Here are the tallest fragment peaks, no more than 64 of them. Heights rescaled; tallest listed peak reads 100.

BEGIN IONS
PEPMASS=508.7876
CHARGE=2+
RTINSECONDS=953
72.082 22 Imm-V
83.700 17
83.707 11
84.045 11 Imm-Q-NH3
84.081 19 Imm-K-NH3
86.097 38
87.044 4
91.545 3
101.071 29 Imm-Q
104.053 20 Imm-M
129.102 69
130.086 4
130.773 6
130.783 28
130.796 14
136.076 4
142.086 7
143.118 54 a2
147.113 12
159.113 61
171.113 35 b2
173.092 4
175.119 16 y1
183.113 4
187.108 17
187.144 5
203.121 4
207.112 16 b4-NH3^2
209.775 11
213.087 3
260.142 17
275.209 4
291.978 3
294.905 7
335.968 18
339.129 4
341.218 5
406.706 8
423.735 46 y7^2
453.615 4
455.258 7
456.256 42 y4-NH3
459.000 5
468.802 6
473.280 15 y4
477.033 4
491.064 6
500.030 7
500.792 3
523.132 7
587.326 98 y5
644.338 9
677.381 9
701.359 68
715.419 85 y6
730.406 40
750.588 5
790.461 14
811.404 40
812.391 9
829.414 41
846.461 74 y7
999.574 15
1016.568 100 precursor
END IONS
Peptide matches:
#1 AVMKNQVAR - confident
Modifications: none | Formula: C42H77N15O12S | Cleavages seen: 5 of 8 | Measured neutral mass: 1015.561 Da | Residues whose order the peaks leave open: A1-V2, Q6-A8

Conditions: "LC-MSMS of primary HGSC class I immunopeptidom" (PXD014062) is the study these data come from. The analysed material came from Homo sapiens. These are peptides measured without any protease digest. The peptides were measured on Q Exactive HF.